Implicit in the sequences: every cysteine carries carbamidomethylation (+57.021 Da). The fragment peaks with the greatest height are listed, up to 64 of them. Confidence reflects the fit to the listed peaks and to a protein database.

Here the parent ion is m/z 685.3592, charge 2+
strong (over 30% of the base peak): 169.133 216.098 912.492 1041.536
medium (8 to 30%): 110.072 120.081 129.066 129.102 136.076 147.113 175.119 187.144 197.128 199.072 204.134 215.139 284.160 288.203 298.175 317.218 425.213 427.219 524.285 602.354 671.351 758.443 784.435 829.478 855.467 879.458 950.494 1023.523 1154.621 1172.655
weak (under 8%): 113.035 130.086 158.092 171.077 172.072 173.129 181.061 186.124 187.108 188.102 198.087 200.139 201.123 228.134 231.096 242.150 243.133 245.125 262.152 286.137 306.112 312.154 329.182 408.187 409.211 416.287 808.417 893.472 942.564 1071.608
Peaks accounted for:
imm. F	120.08
internal GA	129.07
imm. Y	136.08
y1-NH3	158.09
y1	175.12
a2	188.10
b2-H2O	198.09
b2-NH3	199.07
internal NI-CO	200.14
internal IE-CO	215.14
b2	216.10
internal NI	228.13
internal GAL	242.15
internal IE	243.13
y2-NH3	245.13
y2	262.15
b3-NH3	312.15
b3	329.18
y3-NH3	408.19
y3	425.21
y4	524.29
y5	671.35
y6	784.44
y7	855.47
y8	912.49
y9-H2O	1023.52
y9	1041.54
y10	1154.62
ID: TNIEGALFVYSR 0.99
Mods: none
Explained intensity: 59%
Cleavages seen: 10 of 11
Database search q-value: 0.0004
Observed mass: 1368.704 Da

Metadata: The study covers Spodoptera frugiperda and Trichoplusia ni. Proteins were digested with trypsin. Peaks come from MaxQuant's processed lists, in which most multiply charged fragments are given as 1+.